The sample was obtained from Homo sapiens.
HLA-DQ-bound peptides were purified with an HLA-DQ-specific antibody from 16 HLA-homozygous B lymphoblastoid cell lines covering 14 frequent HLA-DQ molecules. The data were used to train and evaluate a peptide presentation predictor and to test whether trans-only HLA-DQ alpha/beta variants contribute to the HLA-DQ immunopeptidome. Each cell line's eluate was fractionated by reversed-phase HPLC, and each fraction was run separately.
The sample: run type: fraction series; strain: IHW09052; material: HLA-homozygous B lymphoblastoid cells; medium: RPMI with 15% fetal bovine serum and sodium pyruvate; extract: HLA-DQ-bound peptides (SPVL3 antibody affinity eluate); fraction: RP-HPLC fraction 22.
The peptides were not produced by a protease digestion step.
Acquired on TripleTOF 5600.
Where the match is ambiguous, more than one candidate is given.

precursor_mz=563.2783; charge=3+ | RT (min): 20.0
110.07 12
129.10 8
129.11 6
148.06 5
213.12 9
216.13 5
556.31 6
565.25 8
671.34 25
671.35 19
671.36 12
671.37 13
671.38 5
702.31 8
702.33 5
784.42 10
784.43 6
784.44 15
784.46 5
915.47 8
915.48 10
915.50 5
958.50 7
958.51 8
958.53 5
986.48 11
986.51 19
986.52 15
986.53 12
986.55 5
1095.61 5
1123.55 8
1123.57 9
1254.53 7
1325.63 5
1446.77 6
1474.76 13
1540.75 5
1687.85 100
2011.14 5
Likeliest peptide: SNRVVDLMAHMASKE
Certainty: high, 99%
Monoisotopic mass: 1686.8182 Da; Mass error: -3.0 ppm; Share of listed intensity explained: 24%; From protein: Glyceraldehyde-3-phosphate dehydrogenase (GAPDH, P04406); Position in protein: 321-335; Observed mass: 1686.813 Da; Order not shown by the fragments: S1-V5, M11-A12, S13-K14
Marked peaks:
m/z 986.51: b9
m/z 671.35: b6
m/z 110.07: immonium H
m/z 1123.57: b10
m/z 958.51: a9
m/z 915.47: b8
m/z 784.43: b7
m/z 556.31: b5
m/z 148.06: y1
m/z 1540.75: b14
m/z 1325.63: b12
m/z 702.33: y6